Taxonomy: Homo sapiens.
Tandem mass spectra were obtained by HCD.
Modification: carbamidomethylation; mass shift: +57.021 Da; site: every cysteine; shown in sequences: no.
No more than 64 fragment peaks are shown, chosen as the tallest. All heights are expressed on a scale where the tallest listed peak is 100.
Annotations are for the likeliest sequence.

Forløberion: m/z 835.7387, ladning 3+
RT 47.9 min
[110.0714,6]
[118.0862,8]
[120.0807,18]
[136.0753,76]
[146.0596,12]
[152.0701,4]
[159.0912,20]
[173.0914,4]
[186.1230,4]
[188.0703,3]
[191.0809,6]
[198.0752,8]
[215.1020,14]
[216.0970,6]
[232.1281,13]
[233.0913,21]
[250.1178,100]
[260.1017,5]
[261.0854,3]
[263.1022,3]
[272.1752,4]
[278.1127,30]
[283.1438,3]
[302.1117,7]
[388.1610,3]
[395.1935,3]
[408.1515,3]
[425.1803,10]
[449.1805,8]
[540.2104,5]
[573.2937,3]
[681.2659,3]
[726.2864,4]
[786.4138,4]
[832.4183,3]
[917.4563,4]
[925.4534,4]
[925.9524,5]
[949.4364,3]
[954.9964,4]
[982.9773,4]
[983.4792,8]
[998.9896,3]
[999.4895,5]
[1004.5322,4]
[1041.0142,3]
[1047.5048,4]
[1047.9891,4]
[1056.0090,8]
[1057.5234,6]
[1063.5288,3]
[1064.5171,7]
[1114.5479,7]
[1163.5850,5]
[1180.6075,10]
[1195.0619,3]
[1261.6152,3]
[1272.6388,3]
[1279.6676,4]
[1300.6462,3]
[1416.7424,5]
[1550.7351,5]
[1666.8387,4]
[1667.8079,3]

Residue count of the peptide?
20 residues.

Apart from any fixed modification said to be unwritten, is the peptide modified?
No modifications to list.

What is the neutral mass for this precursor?
2504.194 Da, the result of (m/z minus 1.00728) times 3.

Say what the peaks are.
118.0862 -> y(1) | 232.1281 -> y(2) | 395.1935 -> y(3) | 1180.6075 -> y(10) | 1279.6676 -> y(11) | 1416.7424 -> y(12) | 1666.8387 -> y(14) | 1041.0142 -> y(17)++ | 1114.5479 -> y(18)++ | 278.1127 -> b(2) | 425.1803 -> b(3) | 540.2104 -> b(4) | 726.2864 -> b(5) | 1056.0090 -> b(17)++ | 215.1020 -> y(2)-NH3 | 1163.5850 -> y(10)-NH3 | 260.1017 -> b(2)-H2O | 261.0854 -> b(2)-NH3 | 408.1515 -> b(3)-NH3 | 982.9773 -> b(16)-H2O++ | 1047.5048 -> b(17)-NH3++ | 250.1178 -> a(2) | 216.0970 -> SQ internal | 263.1022 -> FD internal | 302.1117 -> DW internal | 388.1610 -> SYH internal | 449.1805 -> FDW internal | 110.0714 -> Imm-H | 120.0807 -> Imm-F | 136.0753 -> Imm-Y | 159.0912 -> Imm-W | 983.4792 -> b(16)-H2O++ 13C

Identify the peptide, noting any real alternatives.
NYFDWISYHVGRPFISQYNV
How sure: 99%
Alternative assignments: none close

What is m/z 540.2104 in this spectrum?
The signal at m/z 540.2104 is annotated b(4): the first 4 residues (NYFD), charge 1+.

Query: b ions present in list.
b2, b3, b4, b5 and b17.